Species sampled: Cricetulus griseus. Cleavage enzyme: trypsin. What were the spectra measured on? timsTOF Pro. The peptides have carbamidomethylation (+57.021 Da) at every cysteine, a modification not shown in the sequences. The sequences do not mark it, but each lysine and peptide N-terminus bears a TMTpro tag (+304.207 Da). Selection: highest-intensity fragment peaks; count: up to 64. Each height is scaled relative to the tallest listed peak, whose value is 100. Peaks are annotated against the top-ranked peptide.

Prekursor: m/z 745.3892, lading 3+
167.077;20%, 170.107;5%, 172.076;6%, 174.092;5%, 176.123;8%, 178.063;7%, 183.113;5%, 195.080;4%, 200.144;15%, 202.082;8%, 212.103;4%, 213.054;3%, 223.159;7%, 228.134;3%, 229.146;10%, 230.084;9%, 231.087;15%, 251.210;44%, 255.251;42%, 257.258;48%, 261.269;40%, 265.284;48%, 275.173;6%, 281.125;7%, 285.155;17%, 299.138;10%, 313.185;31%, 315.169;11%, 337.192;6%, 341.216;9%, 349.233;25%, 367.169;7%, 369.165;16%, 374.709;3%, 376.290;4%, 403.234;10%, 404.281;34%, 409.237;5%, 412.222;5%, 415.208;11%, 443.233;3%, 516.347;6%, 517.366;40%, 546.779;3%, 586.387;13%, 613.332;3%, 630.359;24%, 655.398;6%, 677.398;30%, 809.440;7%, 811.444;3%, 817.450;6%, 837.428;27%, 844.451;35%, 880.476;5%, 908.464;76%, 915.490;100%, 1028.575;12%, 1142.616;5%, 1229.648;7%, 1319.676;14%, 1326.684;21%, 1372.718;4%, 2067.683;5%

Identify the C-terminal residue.
Arginine (R)

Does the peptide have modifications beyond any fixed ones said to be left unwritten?
None.

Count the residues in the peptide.
Number of residues: 17.

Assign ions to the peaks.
[(915.490, "y8"), (908.464, "b5"), (517.366, "b2"), (844.451, "y7"), (404.281, "b1"), (677.398, "b3"), (837.428, "b4"), (630.359, "y5"), (1319.676, "b9"), (1028.575, "y9"), (315.169, "int(SNI)"), (403.234, "y3"), (202.082, "int(SN)"), (1229.648, "y11"), (1142.616, "y10"), (412.222, "int(PSNI)"), (880.476, "a5"), (376.290, "a1"), (613.332, "y5-NH3"), (228.134, "int(NI)")]

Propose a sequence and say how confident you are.
VLCCAPSNIAVDNLVER
Certainty: 99%
Other contenders: none in contention

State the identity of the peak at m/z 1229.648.
m/z 1229.648 is assigned as y11, that is, the last 11 residues (SNIAVDNLVER), charge 1+.

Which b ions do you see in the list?
b1, b2, b3, b4, b5 and b9.

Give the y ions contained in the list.
y3, y5, y7, y8, y9, y10 and y11.

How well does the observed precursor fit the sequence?
Calculation gives m/z 745.3913, hence an error of -2.8 ppm.